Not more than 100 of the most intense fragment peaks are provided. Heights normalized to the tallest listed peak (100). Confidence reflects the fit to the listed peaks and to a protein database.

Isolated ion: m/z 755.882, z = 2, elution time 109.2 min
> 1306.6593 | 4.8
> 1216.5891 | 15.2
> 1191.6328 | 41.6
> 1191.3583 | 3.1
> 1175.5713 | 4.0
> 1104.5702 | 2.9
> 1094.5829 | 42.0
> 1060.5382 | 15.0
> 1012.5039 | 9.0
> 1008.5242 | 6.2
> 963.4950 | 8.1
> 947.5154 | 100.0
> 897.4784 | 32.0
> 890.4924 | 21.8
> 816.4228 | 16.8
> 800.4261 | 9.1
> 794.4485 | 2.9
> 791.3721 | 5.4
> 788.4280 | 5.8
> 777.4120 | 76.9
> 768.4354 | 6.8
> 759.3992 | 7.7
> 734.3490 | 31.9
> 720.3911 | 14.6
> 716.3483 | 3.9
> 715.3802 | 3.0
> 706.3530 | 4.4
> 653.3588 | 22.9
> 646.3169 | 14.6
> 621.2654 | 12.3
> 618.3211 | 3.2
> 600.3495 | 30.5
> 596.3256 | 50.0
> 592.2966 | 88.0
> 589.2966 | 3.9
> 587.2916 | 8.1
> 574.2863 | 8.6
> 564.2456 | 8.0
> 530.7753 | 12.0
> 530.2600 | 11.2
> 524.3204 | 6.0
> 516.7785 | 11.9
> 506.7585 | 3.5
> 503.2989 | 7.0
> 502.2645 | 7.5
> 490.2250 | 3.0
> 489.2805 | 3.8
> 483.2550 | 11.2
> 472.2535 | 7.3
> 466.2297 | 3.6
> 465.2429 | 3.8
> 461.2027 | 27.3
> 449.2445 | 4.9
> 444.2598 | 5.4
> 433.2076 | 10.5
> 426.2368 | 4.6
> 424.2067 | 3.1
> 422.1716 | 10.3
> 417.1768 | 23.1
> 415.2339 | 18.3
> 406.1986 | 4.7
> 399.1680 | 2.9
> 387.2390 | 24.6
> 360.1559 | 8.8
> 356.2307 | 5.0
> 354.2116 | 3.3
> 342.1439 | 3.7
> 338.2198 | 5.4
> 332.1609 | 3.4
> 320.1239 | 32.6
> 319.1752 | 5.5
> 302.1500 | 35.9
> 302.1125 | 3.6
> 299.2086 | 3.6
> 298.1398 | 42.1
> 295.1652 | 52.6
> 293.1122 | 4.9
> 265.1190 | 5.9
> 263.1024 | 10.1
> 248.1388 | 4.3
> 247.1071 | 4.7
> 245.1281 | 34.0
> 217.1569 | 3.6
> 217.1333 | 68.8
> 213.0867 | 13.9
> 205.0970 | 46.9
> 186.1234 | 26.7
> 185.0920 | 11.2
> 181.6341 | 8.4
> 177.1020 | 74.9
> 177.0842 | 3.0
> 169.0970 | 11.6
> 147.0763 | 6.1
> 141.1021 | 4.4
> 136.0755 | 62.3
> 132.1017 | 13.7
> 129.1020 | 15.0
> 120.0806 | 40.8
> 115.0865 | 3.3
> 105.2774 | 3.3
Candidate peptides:
#1 GFDPFGLGKPAEYL (99%)
Matched intensity: 77%; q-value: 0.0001; Neutral mass: 1509.749 Da
Ions assigned: [(120.0806, "immonium F"), (132.1017, "y1+"), (136.0755, "immonium Y"), (141.1021, "internal PA-CO"), (169.0970, "internal PA"), (177.1020, "a2+"), (185.0920, "internal DP-CO"), (186.1234, "internal GK"), (205.0970, "b2+"), (213.0867, "internal DP"), (217.1333, "internal PF-CO"), (245.1281, "internal PF"), (263.1024, "internal FD"), (265.1190, "internal EY-CO"), (293.1122, "internal EY"), (295.1652, "y2+"), (298.1398, "internal PAE"), (299.2086, "internal LGK"), (302.1125, "b3-H2O+"), (302.1500, "internal PFG"), (320.1239, "b3+"), (354.2116, "internal GKPA"), (356.2307, "internal GLGK"), (360.1559, "internal FDP"), (399.1680, "b4-H2O+"), (406.1986, "y3-H2O+"), (415.2339, "internal PFGL"), (417.1768, "b4+"), (424.2067, "y3+"), (426.2368, "internal KPAE"), (461.2027, "internal PAEY"), (472.2535, "internal PFGLG"), (564.2456, "b5+"), (574.2863, "y5-H2O+"), (592.2966, "y5+"), (596.3256, "y11++"), (600.3495, "internal PFGLGK"), (621.2654, "b6+"), (706.3530, "a7+"), (716.3483, "b7-H2O+"), (720.3911, "y6+"), (734.3490, "b7+"), (759.3992, "y7-H2O+"), (777.4120, "y7+"), (791.3721, "b8+"), (890.4924, "y8+"), (947.5154, "y9+"), (1094.5829, "y10+"), (1191.6328, "y11+"), (1216.5891, "b12+"), (1306.6593, "y12+")]

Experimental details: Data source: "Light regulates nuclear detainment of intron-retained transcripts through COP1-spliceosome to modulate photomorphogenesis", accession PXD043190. The sample was sourced from Arabidopsis thaliana. The sample: genotype: DCS1 overexpression (YFP tag); treatment: immunoprecipitation bait DCS1 (YFP tag). The protease here was trypsin. The peptide ions were fragmented by HCD; the mass spectrometer was Orbitrap Fusion.